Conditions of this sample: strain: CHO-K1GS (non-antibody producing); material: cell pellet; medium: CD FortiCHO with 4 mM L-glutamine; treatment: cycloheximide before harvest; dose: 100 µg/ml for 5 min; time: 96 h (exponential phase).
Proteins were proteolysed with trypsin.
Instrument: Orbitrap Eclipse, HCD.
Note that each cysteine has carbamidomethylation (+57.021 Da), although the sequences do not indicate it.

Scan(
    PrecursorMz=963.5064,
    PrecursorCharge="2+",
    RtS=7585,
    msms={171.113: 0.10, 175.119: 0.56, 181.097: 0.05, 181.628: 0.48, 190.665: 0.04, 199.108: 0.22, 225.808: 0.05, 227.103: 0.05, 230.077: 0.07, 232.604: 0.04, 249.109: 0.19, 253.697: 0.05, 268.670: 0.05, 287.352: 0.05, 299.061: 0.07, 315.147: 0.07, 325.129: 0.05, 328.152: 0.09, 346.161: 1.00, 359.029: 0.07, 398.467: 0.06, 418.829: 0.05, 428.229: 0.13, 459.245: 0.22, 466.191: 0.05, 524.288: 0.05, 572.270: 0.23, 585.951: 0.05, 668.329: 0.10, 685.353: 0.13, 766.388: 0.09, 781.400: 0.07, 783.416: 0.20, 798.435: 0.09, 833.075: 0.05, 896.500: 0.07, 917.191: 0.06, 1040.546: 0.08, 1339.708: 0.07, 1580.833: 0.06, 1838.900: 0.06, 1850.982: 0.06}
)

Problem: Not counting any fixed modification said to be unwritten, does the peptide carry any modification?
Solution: No, nothing to report.

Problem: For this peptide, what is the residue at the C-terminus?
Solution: Glutamate, symbol E.

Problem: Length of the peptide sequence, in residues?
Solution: Length: 16 residues.

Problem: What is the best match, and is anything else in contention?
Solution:
1. DNTQLLINQLWQLPTE, probability 99%

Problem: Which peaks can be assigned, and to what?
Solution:
* 249.109 = y2 +TE
* 346.161 = y3 +P
* 459.245 = y4 +L
* 230.077 = b2 +DN
* 572.270 = b5 +TQL
* 685.353 = b6 +L
* 798.435 = b7 +I
* 1040.546 = b9 +NQ
* 1339.708 = b11 +LW
* 1580.833 = b13 +QL
* 328.152 = y3-H2O
* 668.329 = b6-NH3
* 171.113 = internal PT-CO
* 181.097 = internal PT-H2O
* 199.108 = internal PT
* 315.147 = internal WQ
* 428.229 = internal QLW

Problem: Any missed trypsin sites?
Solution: None present.

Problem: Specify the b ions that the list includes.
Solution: b2, b5, b6, b7, b9, b11 and b13.